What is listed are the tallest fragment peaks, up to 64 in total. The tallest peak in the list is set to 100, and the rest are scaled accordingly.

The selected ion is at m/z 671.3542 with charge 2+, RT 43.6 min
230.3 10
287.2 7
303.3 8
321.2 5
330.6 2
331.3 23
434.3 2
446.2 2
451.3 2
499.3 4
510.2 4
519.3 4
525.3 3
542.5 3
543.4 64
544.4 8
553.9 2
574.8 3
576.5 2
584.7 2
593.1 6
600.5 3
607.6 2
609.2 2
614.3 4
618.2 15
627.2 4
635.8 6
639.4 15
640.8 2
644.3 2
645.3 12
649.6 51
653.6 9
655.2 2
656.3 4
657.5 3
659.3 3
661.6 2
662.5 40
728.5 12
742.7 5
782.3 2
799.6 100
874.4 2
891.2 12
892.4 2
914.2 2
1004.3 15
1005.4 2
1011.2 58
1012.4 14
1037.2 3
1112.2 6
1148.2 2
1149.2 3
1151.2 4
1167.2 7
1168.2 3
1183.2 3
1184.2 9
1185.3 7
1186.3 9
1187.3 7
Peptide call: (+229.16)-TPDGQYIYR
Match confidence: 0.99
Mods: a TMT 6/10/11-plex tag on the N-terminus | Precursor error: +0.8 ppm | Backbone bonds with an ion: 6 of 8 | Protein: Chromosome transmission fidelity protein 18 homolog (CHTF18, Q8WVB6) | Protein positions: 808-816 | Organism: Homo sapiens | Order not fixed by the main ion series: G4-Q5, Y8-R9
What each peak is: 799.6: y6, 543.4: b3, 1011.2: y8, 662.5: p-H2O++, 331.3: b1, 1004.3: b7, 891.2: b6, 728.5: b5, 544.4: b3 13C, 303.3: a1, 321.2: y2-NH3, 614.3: y4, 525.3: b3-H2O, 892.4: b6 13C, 1005.4: b7 13C, 914.2: y7, 874.4: b6-NH3, 451.3: y3

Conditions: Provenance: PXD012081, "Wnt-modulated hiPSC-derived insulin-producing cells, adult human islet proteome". Organism(s): Homo sapiens. Experimental condition: run type: fraction series; material: hiPSC-derived pancreatic endocrine cells and adult pancreatic islets (mixed in TMT pool); extract: basic pH reversed-phase peptide fraction. Cleavage enzyme: trypsin. The instrument in this experiment was Orbitrap Fusion; ions were fragmented by CID. Fragments were measured at unit resolution, so match them within 0.5 m/z.